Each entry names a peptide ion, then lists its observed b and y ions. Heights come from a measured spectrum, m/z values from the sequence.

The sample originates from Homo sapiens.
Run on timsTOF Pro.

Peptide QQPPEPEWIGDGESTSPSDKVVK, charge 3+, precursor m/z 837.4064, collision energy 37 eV
BEGIN PEAKS
[580.27, 89.2] [b5]
[759.89, 100.0] [y15²⁺]
[772.46, 87.4] [y7]
[859.49, 65.8] [y8]
[917.45, 79.3] [y17²⁺]
[965.97, 51.4] [y18²⁺]
[992.45, 41.4] [b8]
[1047.57, 65.8] [y10]
[1079.02, 68.5] [y20²⁺]
[1127.55, 70.3] [y21²⁺]
[1405.68, 44.1] [y14]
END PEAKS

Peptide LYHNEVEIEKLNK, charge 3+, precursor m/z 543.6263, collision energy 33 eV
BEGIN PEAKS
[261.16, 54.0] [y2]
[374.24, 100.0] [y3]
[414.21, 49.6] [b3]
[502.33, 59.0] [y4]
[528.26, 99.3] [b4]
[631.38, 46.8] [y5]
[657.30, 41.7] [b5]
[744.46, 29.5] [y6]
[756.37, 71.2] [b6]
[873.50, 74.1] [y7]
[885.41, 16.6] [b7]
[998.49, 76.3] [b8]
[1127.54, 14.4] [b9]
END PEAKS

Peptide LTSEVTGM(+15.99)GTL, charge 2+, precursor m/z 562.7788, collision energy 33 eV
BEGIN PEAKS
[494.23, 29.8] [y5]
[595.28, 100.0] [y6]
[688.35, 39.8] [b7]
[823.39, 32.2] [y8]
[892.41, 52.1] [b9]
[910.42, 39.8] [y9]
[1011.47, 45.6] [y10]
END PEAKS

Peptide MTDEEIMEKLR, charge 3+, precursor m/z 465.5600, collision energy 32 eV
BEGIN PEAKS
[288.20, 47.8] [y2]
[348.12, 97.3] [b3]
[416.30, 60.4] [y3]
[545.34, 76.6] [y4]
[581.79, 68.5] [y9²⁺]
[632.32, 8.1] [y10²⁺]
[676.38, 100.0] [y5]
[789.47, 9.9] [y6]
[918.51, 81.1] [y7]
[1047.55, 59.5] [y8]
[1162.58, 84.7] [y9]
END PEAKS

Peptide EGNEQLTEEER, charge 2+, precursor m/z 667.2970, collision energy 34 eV
BEGIN PEAKS
[433.20, 81.9] [y3]
[562.25, 100.0] [y4]
[663.29, 68.5] [y5]
[776.38, 89.7] [y6]
[904.44, 54.3] [y7]
[1033.48, 40.2] [y8]
[1204.54, 48.0] [y10]
END PEAKS

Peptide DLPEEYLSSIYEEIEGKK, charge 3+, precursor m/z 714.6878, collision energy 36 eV
BEGIN PEAKS
[461.27, 54.6] [y4]
[574.36, 56.9] [y5]
[641.83, 100.0] [y11²⁺]
[703.40, 66.2] [y6]
[747.32, 66.9] [b6]
[779.90, 55.4] [y13²⁺]
[832.44, 65.4] [y7]
[844.42, 45.4] [y14²⁺]
[908.95, 58.4] [y15²⁺]
[957.47, 86.9] [y16²⁺]
[995.50, 39.2] [y8]
[1195.62, 53.9] [y10]
[1282.65, 7.7] [y11]
END PEAKS

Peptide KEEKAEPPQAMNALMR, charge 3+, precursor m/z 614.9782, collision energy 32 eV
BEGIN PEAKS
[306.16, 62.6] [y2]
[419.24, 65.0] [y3]
[455.24, 89.5] [b8²⁺]
[490.28, 69.9] [y4]
[515.28, 61.8] [b4]
[516.26, 50.4] [y9²⁺]
[519.27, 75.6] [b9²⁺]
[554.79, 100.0] [b10²⁺]
[564.79, 82.9] [y10²⁺]
[604.32, 38.2] [y5]
[712.85, 53.7] [b13²⁺]
[715.36, 36.6] [b6]
[728.87, 56.1] [y13²⁺]
[735.36, 52.1] [y6]
[806.40, 27.6] [y7]
[812.41, 33.3] [b7]
[834.91, 7.3] [b15²⁺]
[934.46, 67.5] [y8]
[1031.51, 25.2] [y9]
[1128.57, 48.0] [y10]
END PEAKS

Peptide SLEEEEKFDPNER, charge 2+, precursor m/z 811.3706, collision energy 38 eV
BEGIN PEAKS
[515.26, 77.0] [y4]
[588.25, 37.9] [b5]
[630.28, 68.9] [y5]
[717.29, 100.0] [b6]
[777.35, 51.7] [y6]
[905.45, 14.9] [y7]
[1034.49, 56.3] [y8]
[1107.48, 74.7] [b9]
END PEAKS

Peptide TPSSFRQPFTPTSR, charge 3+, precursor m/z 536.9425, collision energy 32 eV
BEGIN PEAKS
[230.63, 24.2] [y4²⁺]
[363.20, 83.0] [y3]
[460.25, 100.0] [y4]
[561.30, 55.6] [y5]
[662.34, 78.4] [y11²⁺]
[705.86, 49.0] [y12²⁺]
[708.37, 47.7] [y6]
[754.39, 58.8] [y13²⁺]
[805.42, 47.1] [y7]
[933.48, 32.7] [y8]
[1048.52, 30.7] [b9]
END PEAKS

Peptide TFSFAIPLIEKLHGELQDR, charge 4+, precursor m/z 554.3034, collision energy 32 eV
BEGIN PEAKS
[427.71, 35.1] [y7²⁺]
[548.30, 41.7] [y9²⁺]
[612.82, 100.0] [y10²⁺]
[660.33, 31.5] [y5]
[669.36, 58.3] [y11²⁺]
[717.35, 38.7] [y6]
[774.43, 57.1] [y13²⁺]
[830.97, 47.0] [y14²⁺]
[854.41, 7.1] [y7]
[1224.63, 32.7] [y10]
[1450.80, 37.5] [y12]
END PEAKS

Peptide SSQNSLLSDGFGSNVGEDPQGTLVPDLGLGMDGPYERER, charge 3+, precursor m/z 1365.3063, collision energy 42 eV
BEGIN PEAKS
[690.32, 54.5] [y12²⁺]
[730.37, 59.5] [b7]
[746.86, 64.5] [y13²⁺]
[852.90, 65.3] [y15²⁺]
[902.44, 86.8] [y16²⁺]
[932.43, 18.2] [b9]
[958.98, 100.0] [y17²⁺]
[1150.57, 35.5] [y21²⁺]
END PEAKS

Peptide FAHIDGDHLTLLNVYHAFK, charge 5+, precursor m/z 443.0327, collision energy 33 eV
BEGIN PEAKS
[356.17, 88.9] [b3]
[365.22, 76.6] [y3]
[469.26, 97.5] [b4]
[502.28, 86.4] [y4]
[584.28, 75.3] [b5]
[665.34, 100.0] [y5]
[756.33, 45.7] [b7]
[764.41, 97.5] [y6]
[893.39, 90.1] [b8]
[1033.02, 11.1] [b18²⁺]
END PEAKS